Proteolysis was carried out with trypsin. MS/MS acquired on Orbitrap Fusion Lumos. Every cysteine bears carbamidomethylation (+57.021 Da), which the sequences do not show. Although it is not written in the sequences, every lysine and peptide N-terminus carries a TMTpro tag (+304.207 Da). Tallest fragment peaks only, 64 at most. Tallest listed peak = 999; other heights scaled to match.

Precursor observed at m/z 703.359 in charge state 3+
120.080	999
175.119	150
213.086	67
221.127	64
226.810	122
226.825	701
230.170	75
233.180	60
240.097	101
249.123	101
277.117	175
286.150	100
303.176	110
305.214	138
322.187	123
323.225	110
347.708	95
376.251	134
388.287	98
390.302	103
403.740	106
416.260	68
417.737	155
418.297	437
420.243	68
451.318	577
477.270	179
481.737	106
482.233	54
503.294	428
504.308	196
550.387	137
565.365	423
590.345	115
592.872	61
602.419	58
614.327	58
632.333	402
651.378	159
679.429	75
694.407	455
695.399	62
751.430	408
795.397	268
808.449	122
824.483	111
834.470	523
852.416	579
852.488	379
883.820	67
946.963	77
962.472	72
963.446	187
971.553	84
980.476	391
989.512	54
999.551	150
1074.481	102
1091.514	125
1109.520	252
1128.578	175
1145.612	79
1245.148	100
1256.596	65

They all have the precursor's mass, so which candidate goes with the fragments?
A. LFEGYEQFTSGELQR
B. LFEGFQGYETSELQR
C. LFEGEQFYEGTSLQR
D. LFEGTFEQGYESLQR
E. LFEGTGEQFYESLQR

LFEGTFEQGYESLQR, choice D. How many b and y ions does each candidate match? 7 for A, 8 for B, 8 for C, 17 for D and 12 for E.

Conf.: firm, 99%
Ion assignments: y(1) = 175.119, y(2) = 303.176, y(3) = 416.260, y(4) = 503.294, y(5) = 632.333, y(6) = 795.397, y(7) = 852.416, y(8) = 980.476, y(9) = 1109.520, y(10) = 1256.596, b(1) = 418.297, b(2) = 565.365, b(3) = 694.407, b(4) = 751.430, b(5) = 852.488, b(6) = 999.551, b(7) = 1128.578, y(2)-NH3 = 286.150, y(5)-H2O = 614.327, y(8)-H2O = 962.472, y(8)-NH3 = 963.446, y(8)-H2O++ = 481.737, y(8)-NH3++ = 482.233, y(9)-H2O = 1091.514, b(5)-H2O = 834.470, a(1) = 390.302, a(5) = 824.483, a(6) = 971.553, internal-TF-CO = 221.127, internal-TF = 249.123, internal-FE = 277.117, imm F = 120.080, intact tag = 305.214